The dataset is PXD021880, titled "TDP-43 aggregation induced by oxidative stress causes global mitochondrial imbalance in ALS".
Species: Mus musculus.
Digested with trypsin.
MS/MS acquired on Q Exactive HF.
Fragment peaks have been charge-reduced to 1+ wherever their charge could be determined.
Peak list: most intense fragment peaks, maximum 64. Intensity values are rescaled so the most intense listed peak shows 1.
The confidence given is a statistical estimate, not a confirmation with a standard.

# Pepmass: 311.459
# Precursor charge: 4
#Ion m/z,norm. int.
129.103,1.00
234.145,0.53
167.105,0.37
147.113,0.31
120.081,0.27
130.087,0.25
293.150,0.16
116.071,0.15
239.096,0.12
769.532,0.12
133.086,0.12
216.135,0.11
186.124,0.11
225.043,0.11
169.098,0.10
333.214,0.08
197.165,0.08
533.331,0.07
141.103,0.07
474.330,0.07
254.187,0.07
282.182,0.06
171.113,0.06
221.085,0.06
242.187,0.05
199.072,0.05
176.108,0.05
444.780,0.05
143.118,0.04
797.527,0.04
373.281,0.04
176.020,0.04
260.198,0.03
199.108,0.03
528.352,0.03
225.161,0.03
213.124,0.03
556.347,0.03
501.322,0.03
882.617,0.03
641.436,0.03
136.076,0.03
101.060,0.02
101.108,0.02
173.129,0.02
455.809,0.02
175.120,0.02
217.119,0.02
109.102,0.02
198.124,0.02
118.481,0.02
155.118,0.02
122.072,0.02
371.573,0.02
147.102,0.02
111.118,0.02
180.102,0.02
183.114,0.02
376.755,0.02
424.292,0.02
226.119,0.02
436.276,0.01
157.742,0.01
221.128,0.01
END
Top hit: IKLGLK[+57.0215]SLVSK - 70% / none of these - 30%
Observed mass: 1241.807 Da
Peak labels:
y1-H2O: 129.10
y2: 234.15
y1: 147.11
y1-NH3: 130.09
a7: 769.53
y2-H2O: 216.14
y3: 333.21
y5: 533.33
b5-H2O²⁺: 254.19
b2: 242.19
y8²⁺: 444.78
b7: 797.53
b2-NH3: 225.16
y9²⁺: 501.32
imm. K: 101.11
b8²⁺: 455.81
y2-NH3: 217.12